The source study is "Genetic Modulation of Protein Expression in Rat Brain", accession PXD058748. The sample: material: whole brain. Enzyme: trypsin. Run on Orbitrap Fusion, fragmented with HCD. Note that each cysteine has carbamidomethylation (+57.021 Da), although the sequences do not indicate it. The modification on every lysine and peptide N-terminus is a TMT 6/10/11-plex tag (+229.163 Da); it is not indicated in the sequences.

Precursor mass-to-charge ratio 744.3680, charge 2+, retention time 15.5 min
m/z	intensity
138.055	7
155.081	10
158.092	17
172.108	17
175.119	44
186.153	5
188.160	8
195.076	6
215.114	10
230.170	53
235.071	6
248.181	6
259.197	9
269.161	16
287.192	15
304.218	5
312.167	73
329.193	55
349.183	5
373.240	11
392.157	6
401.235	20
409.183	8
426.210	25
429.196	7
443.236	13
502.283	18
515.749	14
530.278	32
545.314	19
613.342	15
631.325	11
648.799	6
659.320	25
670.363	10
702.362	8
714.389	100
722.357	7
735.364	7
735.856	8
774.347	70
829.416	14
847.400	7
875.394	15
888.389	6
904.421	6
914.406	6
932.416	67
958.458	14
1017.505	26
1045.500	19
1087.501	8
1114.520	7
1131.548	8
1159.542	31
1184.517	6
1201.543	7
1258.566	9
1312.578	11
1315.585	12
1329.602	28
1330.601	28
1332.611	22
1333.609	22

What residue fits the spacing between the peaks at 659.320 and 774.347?
Between the peaks lies a gap of 115.027, matching aspartate (D), for which the residue mass is 115.027.

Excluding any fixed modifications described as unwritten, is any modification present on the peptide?
None.

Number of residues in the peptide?
Residues: 12.

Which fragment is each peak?
175.119 -> y1, 329.193 -> y3, 443.236 -> y4, 613.342 -> y6, 714.389 -> y7, 829.416 -> y8, 958.458 -> y9, 1087.501 -> y10, 1201.543 -> y11, 287.192 -> b1, 401.235 -> b2, 530.278 -> b3, 659.320 -> b4, 774.347 -> b5, 875.394 -> b6, 932.416 -> b7, 1045.500 -> b8, 1159.542 -> b9, 158.092 -> y1-17, 215.114 -> y2-17, 312.167 -> y3-17, 426.210 -> y4-17, 349.183 -> y7-17^2+, 1184.517 -> y11-17, 914.406 -> b7-18, 259.197 -> a1, 373.240 -> a2, 502.283 -> a3, 631.325 -> a4, 847.400 -> a6, 904.421 -> a7, 1017.505 -> a8, 1131.548 -> a9, 735.364 -> parent-18^2+, 735.856 -> parent-17^2+, 155.081 -> internal PG, 230.170 -> intact tag

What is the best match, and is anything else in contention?
GNEEDTGLNPGR (confidence 0.99)